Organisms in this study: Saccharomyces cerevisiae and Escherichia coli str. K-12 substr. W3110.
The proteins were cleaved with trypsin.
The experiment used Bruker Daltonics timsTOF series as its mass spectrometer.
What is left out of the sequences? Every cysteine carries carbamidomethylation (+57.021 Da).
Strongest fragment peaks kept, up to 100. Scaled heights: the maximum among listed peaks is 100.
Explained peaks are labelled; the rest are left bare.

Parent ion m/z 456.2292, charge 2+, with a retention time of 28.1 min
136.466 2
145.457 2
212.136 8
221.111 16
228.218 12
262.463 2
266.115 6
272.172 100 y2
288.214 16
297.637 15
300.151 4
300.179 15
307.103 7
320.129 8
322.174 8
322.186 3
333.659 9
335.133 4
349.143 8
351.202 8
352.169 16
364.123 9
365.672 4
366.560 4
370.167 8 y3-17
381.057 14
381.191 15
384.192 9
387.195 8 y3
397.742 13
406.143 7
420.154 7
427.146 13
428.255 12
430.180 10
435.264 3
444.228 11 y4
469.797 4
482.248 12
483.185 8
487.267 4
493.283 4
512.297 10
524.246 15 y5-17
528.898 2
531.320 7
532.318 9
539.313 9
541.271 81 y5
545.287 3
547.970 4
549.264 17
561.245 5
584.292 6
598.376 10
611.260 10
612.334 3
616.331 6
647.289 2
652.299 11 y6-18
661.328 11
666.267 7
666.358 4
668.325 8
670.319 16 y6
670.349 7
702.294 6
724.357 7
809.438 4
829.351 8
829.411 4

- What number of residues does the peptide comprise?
  Its length is 9 residues.

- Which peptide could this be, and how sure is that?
  AGIEPGDPR
Confidence in the match: confident
Close rivals: none found